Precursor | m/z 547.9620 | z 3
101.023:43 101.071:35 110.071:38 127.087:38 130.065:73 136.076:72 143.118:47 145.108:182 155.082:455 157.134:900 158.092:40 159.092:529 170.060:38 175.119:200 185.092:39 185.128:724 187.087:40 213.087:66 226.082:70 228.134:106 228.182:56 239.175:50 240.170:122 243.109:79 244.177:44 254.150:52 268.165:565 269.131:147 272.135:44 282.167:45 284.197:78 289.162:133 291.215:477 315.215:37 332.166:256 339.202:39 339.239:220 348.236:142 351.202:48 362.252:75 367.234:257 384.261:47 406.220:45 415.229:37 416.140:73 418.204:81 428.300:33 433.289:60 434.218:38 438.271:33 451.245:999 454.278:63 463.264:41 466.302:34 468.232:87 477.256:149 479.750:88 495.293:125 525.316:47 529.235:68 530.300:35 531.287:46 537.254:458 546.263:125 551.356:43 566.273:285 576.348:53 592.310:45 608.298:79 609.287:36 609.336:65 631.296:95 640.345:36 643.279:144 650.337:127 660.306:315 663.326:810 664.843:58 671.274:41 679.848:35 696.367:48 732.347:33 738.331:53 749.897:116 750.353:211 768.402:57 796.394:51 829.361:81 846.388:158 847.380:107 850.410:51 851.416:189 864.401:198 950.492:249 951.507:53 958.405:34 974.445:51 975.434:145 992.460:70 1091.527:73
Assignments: 291.22 y1; 451.25 y2; 566.27 y3; 663.33 y4; 332.17 y4(2+); 750.35 y5; 864.40 y6; 992.46 y7; 1091.53 y8; 546.26 y8(2+); 679.85 y11(2+); 185.13 b2; 284.20 b3; 438.27 b5; 551.36 b6; 434.22 y2-NH3; 732.35 y5-H2O; 846.39 y6-H2O; 847.38 y6-NH3; 974.45 y7-H2O; 975.43 y7-NH3; 157.13 a2; 127.09 internal PG-CO; 155.08 internal PG; 185.09 internal SP; 213.09 internal PD; 228.13 internal VQ; 243.11 internal QN; 254.15 internal VPG; 268.17 internal PGI; 367.23 internal IVPG; 495.29 internal PGIVQ; 609.34 internal PGIVQN; 101.07 immonium Q; 145.11 tag ion
Proposed peptide: AIVPGIVQNSPDC[+57.0215]K[+144.1021]
Reliability: 99%
PTMs: carbamidomethylation on C13 and an iTRAQ 4-plex tag on K14
Formula: C68[13C]3H120N19[15N]O22S
Error: -2.2 ppm
Share of listed intensity explained: 57%
Cleavages seen: 11 of 13
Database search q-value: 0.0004
Source protein: L-lactate dehydrogenase C chain (Ldhc, P00342)
Order taken from the database: A1-I2, P4-G5

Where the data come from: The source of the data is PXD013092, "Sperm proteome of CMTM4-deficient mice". Sample source (organism): Mus musculus. Recorded for this sample: material: sperm; itraq mix: Cmtm4 knockout and wild type. Protein cleavage by trypsin. Data acquired on Q Exactive.